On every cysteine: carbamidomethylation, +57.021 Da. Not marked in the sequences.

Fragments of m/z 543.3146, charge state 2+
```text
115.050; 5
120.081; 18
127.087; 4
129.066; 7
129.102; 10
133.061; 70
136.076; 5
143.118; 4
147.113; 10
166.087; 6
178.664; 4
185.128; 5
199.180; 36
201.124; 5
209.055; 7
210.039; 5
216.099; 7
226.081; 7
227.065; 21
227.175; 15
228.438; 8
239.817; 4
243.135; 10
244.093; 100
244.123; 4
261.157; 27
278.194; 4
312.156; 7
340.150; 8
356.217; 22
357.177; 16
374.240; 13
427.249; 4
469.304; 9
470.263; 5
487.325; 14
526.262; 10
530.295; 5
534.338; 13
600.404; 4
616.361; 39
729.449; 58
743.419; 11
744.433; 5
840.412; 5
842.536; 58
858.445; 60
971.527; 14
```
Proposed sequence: DQLLELLNK
Estimated confidence: confident
PTMs: none
Elemental formula: C48H84N12O16
Error: +1.7 ppm
Share of listed intensity explained: 62%
Backbone bonds with an ion: 7 of 8
Measured neutral mass: 1084.615 Da
Order not shown by the fragments: D1-Q2
Interpreted peaks: 244.093 = b2 | 729.449 = y6 | 842.536 = y7 | 616.361 = y5 | 199.180 = internal LL-CO | 261.157 = y2 | 356.217 = internal LLE | 227.065 = b2-NH3 | 357.177 = b3 | 227.175 = internal LL | 487.325 = y4 | 374.240 = y3 | 243.135 = internal LE | 147.113 = y1 | 129.102 = y1-H2O | 469.304 = internal LLEL | 340.150 = b3-NH3 | 226.081 = b2-H2O | 216.099 = a2 | 470.263 = b4

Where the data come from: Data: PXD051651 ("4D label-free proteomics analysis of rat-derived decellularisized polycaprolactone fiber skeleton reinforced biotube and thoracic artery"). The sample was prepared from Rattus norvegicus. Sample details: material: decellularized polycaprolactone fiber reinforced biotube. Digestion enzyme: trypsin. Mass spectrometer: Orbitrap Fusion. Fragmentation method: HCD.